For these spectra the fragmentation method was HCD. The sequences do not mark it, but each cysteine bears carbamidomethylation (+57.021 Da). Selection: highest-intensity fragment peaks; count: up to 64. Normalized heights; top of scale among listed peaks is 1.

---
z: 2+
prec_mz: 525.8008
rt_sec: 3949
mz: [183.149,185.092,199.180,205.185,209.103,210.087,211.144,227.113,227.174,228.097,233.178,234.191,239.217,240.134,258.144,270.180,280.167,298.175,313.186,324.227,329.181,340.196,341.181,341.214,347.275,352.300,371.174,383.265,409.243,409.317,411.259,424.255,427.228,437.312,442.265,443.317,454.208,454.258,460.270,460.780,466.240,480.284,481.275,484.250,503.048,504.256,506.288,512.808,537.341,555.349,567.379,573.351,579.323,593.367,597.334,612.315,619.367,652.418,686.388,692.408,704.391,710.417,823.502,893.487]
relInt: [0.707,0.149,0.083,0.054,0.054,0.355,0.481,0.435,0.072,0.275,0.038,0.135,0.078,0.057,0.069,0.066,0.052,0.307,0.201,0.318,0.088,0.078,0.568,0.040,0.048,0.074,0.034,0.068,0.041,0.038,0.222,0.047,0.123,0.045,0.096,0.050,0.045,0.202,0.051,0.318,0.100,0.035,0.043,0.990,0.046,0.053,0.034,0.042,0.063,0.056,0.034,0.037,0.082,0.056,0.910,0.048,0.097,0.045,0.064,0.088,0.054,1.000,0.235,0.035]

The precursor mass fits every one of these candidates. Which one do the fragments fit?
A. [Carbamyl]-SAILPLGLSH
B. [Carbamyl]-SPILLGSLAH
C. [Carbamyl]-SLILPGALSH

[Carbamyl]-SPILLGSLAH, choice B.

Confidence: 99%
Marked peaks:
- internal PI-CO, 183.15
- internal IL-CO, 199.18
- y2-H2O, 209.10
- b2-H2O, 210.09
- internal PI, 211.14
- y2, 227.11
- internal IL, 227.17
- b2, 228.10
- internal LGS-H2O, 240.13
- internal LGS, 258.14
- a3, 313.19
- internal PIL, 324.23
- internal GSLA, 329.18
- y3, 340.20
- b3, 341.18
- y4, 427.23
- internal PILL, 437.31
- y9(2+), 460.78
- y5-H2O, 466.24
- y5, 484.25
- y6-H2O, 579.32
- y6, 597.33
- y7-H2O, 692.41
- y7, 710.42
- y8, 823.50